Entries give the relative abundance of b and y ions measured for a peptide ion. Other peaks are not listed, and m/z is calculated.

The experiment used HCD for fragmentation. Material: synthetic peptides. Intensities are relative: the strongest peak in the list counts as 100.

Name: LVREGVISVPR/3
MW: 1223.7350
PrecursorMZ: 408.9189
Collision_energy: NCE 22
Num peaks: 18
175.119 2 y1
213.160 2 b2
229.640 2 y4²⁺
272.172 21 y2
286.182 16 y5²⁺
327.700 5 b6²⁺
369.261 2 b3
371.240 13 y3
384.242 2 b7²⁺
427.758 8 b8²⁺
458.272 100 y4
506.799 12 y9²⁺
555.325 10 b5
556.333 12 y10²⁺
571.356 24 y5
654.393 82 b6
767.477 8 b7
854.509 3 b8

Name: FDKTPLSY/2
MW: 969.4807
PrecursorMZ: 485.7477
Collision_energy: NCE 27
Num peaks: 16
182.081 96 y1
263.103 13 b2
269.113 100 y2
295.153 7 b5²⁺
351.695 3 b6²⁺
382.197 1 y3
391.198 9 b3
395.211 8 b7²⁺
479.250 20 y4
492.245 20 b4
580.298 5 y5
589.298 9 b5
702.382 32 b6
708.393 23 y6
789.414 19 b7
823.420 22 y7

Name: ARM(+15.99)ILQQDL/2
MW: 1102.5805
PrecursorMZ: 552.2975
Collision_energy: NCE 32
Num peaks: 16
132.102 28 y1
228.146 4 b2
244.636 2 b4²⁺
247.129 35 y2
301.178 9 b5²⁺
375.187 18 y3
429.237 5 b7²⁺
486.750 6 b8²⁺
488.265 53 b4
503.246 4 y4
601.349 100 b5
616.330 5 y5
729.414 74 y6
857.466 26 b7
876.450 2 y7
972.493 20 b8

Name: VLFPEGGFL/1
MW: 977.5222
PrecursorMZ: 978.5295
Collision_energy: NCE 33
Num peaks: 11
213.160 16 b2
279.170 5 y2
360.228 4 b3
393.213 4 y4
457.281 1 b4
522.256 3 y5
619.309 100 y6
643.345 1 b6
700.366 5 b7
766.377 28 y7
847.435 2 b8

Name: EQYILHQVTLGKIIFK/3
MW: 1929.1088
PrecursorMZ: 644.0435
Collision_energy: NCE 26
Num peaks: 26
147.113 7 y1
258.108 21 b2
294.181 7 y2
407.265 2 y3
409.779 7 y7²⁺
421.172 4 b3
456.732 1 b7²⁺
460.302 6 y8²⁺
520.349 4 y4
534.256 1 b4
556.790 1 b9²⁺
573.866 4 y10²⁺
642.395 38 y11²⁺
648.444 1 y5
698.937 53 y12²⁺
705.466 24 y6
755.479 33 y13²⁺
784.399 1 b6
818.550 18 y7
818.975 1 b14²⁺
837.011 100 y14²⁺
892.509 6 b15²⁺
901.040 1 y15²⁺
919.598 20 y8
1018.666 5 y9
1146.724 4 y10

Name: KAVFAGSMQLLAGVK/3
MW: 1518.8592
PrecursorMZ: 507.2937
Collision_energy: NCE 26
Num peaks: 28
147.113 15 y1
200.139 1 b2
244.166 3 y5²⁺
246.181 4 y2
259.160 1 b5²⁺
299.208 8 b3
300.708 6 y6²⁺
303.203 23 y3
331.187 6 b7²⁺
364.737 6 y7²⁺
374.240 43 y4
396.707 4 b8²⁺
430.257 10 y8²⁺
446.276 13 b4
460.737 8 b9²⁺
487.324 77 y5
517.313 12 b5
573.821 1 b11²⁺
574.335 25 b6
600.408 100 y6
661.367 95 b7
728.466 77 y7
792.407 29 b8
859.507 13 y8
920.466 33 b9
946.539 2 y9
1003.560 3 y10
1033.550 10 b10

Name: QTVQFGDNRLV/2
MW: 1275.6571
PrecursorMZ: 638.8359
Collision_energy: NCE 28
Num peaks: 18
118.086 6 y1
230.114 35 b2
231.170 6 y2
329.182 32 b3
387.271 5 y3
457.241 12 b4
474.749 14 y8²⁺
501.314 33 y4
523.754 5 b9²⁺
524.283 4 y9²⁺
580.296 8 b10²⁺
604.309 3 b5
616.341 11 y5
673.363 97 y6
820.431 100 y7
948.490 63 y8
1047.558 40 y9
1148.606 5 y10

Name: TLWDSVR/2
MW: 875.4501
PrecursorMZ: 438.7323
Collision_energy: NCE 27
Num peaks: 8
175.119 3 y1
215.139 15 b2
331.666 3 y5²⁺
361.219 13 y3
388.208 1 y6²⁺
476.246 19 y4
662.326 100 y5
775.410 2 y6

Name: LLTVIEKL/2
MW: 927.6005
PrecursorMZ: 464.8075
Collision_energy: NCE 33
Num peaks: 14
132.102 12 y1
227.175 69 b2
260.197 92 y2
301.200 2 y5²⁺
328.223 17 b3
351.723 1 y6²⁺
389.239 57 y3
399.260 17 b7²⁺
427.292 6 b4
502.324 71 y4
601.392 30 y5
702.440 100 y6
797.513 11 b7
815.524 19 y7

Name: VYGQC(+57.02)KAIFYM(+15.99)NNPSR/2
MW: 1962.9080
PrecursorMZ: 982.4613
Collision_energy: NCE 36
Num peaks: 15
175.119 33 y1
263.139 100 b2
320.160 31 b3
359.204 67 y3
448.219 31 b4
473.247 38 y4
587.290 52 y5
608.250 14 b5
734.325 10 y6
807.382 60 b7
897.388 52 y7
920.466 12 b8
1044.457 62 y8
1157.541 43 y9
1228.578 45 y10

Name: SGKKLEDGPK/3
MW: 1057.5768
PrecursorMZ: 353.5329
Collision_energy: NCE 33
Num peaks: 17
145.061 21 b2
147.113 54 y1
244.166 38 y2
273.156 6 b3
301.187 100 y3
379.706 5 b7²⁺
393.721 9 y7²⁺
401.251 7 b4
408.217 9 b8²⁺
416.214 38 y4
457.769 8 y8²⁺
514.335 4 b5
545.257 32 y5
643.377 23 b6
658.341 59 y6
786.436 43 y7
815.426 9 b8

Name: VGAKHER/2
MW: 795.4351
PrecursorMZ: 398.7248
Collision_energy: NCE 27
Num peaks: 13
157.097 11 b2
175.119 14 y1
228.134 3 b3
285.161 9 y4²⁺
304.162 7 y2
320.680 19 y5²⁺
349.191 100 y6²⁺
356.229 2 b4
441.220 47 y3
569.315 14 y4
622.331 5 b6
640.353 13 y5
697.374 31 y6

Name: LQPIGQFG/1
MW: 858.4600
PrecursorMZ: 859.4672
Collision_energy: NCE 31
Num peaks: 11
223.108 13 y2
242.150 41 b2
339.203 10 b3
351.166 4 y3
408.188 7 y4
452.287 3 b4
509.308 6 b5
521.272 3 y5
618.325 100 y6
637.367 5 b6
784.435 3 b7